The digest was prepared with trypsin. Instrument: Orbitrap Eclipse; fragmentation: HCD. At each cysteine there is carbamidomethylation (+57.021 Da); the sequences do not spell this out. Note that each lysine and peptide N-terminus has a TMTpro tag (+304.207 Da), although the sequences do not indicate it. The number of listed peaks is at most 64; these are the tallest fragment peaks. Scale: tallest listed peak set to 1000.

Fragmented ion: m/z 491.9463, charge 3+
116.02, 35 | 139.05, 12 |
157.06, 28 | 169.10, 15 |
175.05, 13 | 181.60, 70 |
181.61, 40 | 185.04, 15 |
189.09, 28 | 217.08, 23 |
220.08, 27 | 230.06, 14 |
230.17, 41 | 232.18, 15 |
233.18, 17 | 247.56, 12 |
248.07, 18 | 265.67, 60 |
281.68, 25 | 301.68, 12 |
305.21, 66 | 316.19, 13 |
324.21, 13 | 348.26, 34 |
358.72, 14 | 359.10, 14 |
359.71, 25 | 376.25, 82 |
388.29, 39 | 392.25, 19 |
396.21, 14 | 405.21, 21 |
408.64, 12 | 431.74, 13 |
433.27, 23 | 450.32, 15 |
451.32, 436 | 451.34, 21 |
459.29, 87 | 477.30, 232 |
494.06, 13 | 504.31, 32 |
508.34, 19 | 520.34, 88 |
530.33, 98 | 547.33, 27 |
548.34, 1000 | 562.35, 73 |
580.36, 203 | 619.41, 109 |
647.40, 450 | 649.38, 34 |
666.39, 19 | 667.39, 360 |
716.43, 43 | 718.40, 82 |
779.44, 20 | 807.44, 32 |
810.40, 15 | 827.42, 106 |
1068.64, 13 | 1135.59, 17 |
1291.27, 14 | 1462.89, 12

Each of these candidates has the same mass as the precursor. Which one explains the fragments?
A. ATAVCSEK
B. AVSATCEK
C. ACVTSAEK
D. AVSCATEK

A; ATAVCSEK. b and y ions matched to peaks: 9 for A, 4 for B, 3 for C and 4 for D.

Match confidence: very strong, 99%
Identified fragments: {"y1": 451.32, "y2": 580.36, "y3": 667.39, "y4": 827.42, "b1": 376.25, "b2": 477.30, "b3": 548.34, "b4": 647.40, "b5": 807.44, "y2-H2O": 562.35, "y2-H2O^2+": 281.68, "y3-H2O": 649.38, "y4-NH3": 810.40, "y4-H2O^2+": 405.21, "b2-H2O": 459.29, "b3-H2O": 530.33, "a1": 348.26, "a3": 520.34, "a4": 619.41, "a5": 779.44, "int SE-CO": 189.09, "int SE": 217.08, "int CS-CO": 220.08, "int CS-H2O": 230.06, "int CS": 248.07, "intact tag": 305.21}